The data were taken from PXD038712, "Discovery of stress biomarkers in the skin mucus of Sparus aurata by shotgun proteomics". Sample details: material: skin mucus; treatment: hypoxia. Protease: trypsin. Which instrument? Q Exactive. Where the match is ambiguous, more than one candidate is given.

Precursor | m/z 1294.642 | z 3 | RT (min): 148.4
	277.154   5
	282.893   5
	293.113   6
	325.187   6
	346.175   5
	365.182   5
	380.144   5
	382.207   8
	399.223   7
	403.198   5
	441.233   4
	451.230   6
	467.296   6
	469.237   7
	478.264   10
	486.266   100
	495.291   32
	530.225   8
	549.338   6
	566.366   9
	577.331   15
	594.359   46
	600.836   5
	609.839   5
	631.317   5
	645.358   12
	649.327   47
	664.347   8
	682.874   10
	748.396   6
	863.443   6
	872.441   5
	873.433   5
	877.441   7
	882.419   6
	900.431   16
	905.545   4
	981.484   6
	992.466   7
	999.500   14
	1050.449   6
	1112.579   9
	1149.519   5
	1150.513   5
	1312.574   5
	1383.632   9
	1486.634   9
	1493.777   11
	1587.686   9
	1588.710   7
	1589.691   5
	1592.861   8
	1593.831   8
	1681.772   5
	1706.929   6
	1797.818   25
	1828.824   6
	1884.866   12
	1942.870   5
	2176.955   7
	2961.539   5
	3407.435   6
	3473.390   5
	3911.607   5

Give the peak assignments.
mz,ion
277.154,int IY
293.113,int YE
325.187,b3
365.182,b4-NH3
380.144,int YES
382.207,b4
399.223,int GEVI
441.233,int PTLE
467.296,a5
469.237,y4-NH3
478.264,b5-NH3
486.266,y4
495.291,b5
530.225,int PITCD
566.366,a6
577.331,b6-NH3
594.359,b6
649.327,y5
748.396,y6
877.441,y7
905.545,b9
992.466,y8
1383.632,y11
1486.634,y12
1493.777,b15
1587.686,y13
1592.861,b16
1797.818,y15
1884.866,y16
2176.955,y18

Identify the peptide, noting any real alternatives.
NPLGLVPTLETTAGEVIYESPITCDYLDEVYPQNK (near certain, 99%)

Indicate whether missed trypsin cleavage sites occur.
The peptide contains none.

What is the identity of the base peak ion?
m/z 486.266 is labelled y4, which refers to the last 4 residues (PQNK), charge 1+.

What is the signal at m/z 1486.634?
m/z 1486.634 is assigned as y12, that is, the last 12 residues (CDYLDEVYPQNK), charge 1+.